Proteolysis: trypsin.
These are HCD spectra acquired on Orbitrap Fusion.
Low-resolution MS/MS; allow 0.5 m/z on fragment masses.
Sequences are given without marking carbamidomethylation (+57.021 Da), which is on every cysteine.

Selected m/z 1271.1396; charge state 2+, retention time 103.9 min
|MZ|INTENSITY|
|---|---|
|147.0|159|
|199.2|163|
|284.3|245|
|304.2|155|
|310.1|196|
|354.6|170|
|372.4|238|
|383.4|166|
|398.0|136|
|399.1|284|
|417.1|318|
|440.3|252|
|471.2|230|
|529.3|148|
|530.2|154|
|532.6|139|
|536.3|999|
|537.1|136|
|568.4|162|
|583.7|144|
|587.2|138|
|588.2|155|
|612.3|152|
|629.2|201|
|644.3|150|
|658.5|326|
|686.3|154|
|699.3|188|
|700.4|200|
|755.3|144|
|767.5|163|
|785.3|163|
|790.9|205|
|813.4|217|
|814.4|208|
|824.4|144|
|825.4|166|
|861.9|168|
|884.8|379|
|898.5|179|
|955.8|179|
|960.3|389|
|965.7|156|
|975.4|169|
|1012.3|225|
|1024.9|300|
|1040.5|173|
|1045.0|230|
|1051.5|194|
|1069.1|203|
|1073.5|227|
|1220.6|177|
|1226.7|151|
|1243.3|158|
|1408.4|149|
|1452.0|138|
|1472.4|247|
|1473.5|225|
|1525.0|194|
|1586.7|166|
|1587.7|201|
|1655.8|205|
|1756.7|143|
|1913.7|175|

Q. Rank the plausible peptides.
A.
1. MDGLLVGVVANTQGLLM(ox)NYPEYK - firm, 99%

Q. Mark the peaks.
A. 536.3 is y4 | 960.3 is y7 | 884.8 is b9 | 658.5 is a7 | 417.1 is b4 | 399.1 is b4-18 | 1472.4 is y12 | 1073.5 is y8 | 1473.5 is y12 isotope | 813.4 is y6 | 629.2 is b6 | 1587.7 is y13 isotope | 310.1 is y2 | 1051.5 is b11-18 | 699.3 is y5 | 1586.7 is y13 | 767.5 is b8-18 | 785.3 is b8 | 147.0 is y1 | 1243.3 is y10 | 304.2 is b3 | 530.2 is b5 | 686.3 is b7 | 1756.7 is y15 | 537.1 is y4 isotope

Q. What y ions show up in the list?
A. y1, y2, y4, y5, y6, y7, y8, y10, y12, y13 and y15.